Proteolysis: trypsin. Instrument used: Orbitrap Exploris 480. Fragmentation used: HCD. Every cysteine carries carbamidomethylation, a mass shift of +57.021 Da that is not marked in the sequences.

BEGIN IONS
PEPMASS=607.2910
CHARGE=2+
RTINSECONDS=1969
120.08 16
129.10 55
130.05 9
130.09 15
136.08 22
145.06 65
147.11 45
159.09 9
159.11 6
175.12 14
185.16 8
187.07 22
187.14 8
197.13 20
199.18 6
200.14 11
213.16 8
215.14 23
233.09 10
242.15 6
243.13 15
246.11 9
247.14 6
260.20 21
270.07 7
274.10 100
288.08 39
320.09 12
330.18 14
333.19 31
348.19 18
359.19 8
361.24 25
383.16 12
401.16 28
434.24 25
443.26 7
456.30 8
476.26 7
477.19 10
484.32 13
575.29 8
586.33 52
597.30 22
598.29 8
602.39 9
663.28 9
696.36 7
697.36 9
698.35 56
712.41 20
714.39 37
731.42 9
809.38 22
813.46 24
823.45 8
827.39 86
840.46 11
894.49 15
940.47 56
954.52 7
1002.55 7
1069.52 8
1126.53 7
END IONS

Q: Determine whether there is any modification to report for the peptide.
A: No, none.

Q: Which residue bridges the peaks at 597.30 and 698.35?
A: With a residue mass of 101.05, threonine (T) matches the gap of 101.05.

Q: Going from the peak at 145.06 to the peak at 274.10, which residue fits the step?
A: The difference is 129.04, which corresponds to glutamate (E), residue mass 129.04.

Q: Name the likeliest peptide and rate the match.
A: SGEIETYTWK - 0.99

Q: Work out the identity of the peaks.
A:
- y1-H2O, 129.10
- y1-NH3, 130.09
- Y immonium, 136.08
- b2, 145.06
- y1, 147.11
- W immonium, 159.09
- int(GE), 187.07
- int(EI-CO), 215.14
- int(EI), 243.13
- a3, 246.11
- b3, 274.10
- y2, 333.19
- y4, 597.30
- y5, 698.35
- y6-H2O, 809.38
- y6, 827.39
- y7, 940.47
- y8, 1069.52
- y9, 1126.53